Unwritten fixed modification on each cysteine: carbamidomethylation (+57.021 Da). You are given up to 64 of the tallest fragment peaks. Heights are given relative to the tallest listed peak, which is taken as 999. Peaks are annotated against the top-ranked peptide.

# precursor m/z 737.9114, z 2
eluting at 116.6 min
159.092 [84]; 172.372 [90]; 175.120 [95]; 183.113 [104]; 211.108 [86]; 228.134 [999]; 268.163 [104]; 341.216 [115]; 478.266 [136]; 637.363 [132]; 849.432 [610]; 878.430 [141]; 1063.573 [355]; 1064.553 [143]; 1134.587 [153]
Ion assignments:
mz,ion
211.11,b2-NH3+
228.13,b2+
341.22,b3+
637.36,y5+
849.43,y7+
1063.57,y9+
1134.59,y10+
Call: LNLATLPDELFTK
Reliability: 90%
Chemical formula: C68H111N15O21
Calculated mass: 1473.8079 Da
Precursor mass error: +0.2 ppm
Share of listed intensity explained: 73%

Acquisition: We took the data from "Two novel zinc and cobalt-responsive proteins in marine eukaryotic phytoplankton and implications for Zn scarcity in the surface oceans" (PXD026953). Sample conditions: organism: Thalassiosira pseudonana; strain: CCMP1335; material: whole cells; treatment: cobalt added (no zinc); time: log phase; medium: EDTA-buffered trace metal seawater medium. Proteins were subjected to digestion with trypsin. Data were collected on Q Exactive.